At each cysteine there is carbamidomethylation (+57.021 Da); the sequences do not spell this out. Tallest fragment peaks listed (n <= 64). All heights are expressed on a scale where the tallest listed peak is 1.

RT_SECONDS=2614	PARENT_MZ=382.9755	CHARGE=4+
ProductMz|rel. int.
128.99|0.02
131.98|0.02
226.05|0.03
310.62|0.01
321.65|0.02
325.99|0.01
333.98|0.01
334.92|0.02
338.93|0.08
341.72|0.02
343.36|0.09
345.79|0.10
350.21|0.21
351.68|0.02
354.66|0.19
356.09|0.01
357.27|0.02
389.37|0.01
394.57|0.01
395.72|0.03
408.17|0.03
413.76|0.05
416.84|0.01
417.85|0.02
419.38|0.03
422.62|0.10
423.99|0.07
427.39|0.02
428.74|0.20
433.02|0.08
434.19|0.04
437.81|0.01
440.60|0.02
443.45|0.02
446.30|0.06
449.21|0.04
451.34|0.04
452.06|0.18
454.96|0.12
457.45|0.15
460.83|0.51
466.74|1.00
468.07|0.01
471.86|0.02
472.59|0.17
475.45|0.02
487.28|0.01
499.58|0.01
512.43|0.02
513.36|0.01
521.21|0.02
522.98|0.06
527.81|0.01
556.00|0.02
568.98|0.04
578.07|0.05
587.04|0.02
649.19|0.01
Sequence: DKLKAERERGITI (high)
Modifications: none | Molecular formula: C65H117N21O21 | Monoisotopic mass: 1527.8733 Da | Precursor error: -0.3 ppm | Backbone bonds with an ion: 4 of 12 | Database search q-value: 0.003 | Precursor neutral mass: 1527.873 Da | Residues whose order the peaks leave open: D1-L3, A5-E6, R7-T12
Peak identities: 466.74 = b12+++, 460.83 = b12-H2O+++, 422.62 = y7++, 343.36 = b6++, 522.98 = y9++, 587.04 = y10++, 131.98 = y1

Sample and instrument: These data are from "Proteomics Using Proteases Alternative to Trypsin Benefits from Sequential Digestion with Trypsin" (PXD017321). Origin (species): Schizosaccharomyces pombe OY26. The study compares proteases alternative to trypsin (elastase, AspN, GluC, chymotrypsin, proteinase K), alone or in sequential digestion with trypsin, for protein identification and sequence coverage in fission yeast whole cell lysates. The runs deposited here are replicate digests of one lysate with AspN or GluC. Sample conditions: strain: oy26; material: whole cell lysate; extract: in-gel digest with AspN. Enzyme used for proteolysis: Asp-N. The instrument was LTQ Orbitrap Elite, and the fragmentation method was CID. Fragments were measured at unit resolution, so match them within 0.5 m/z.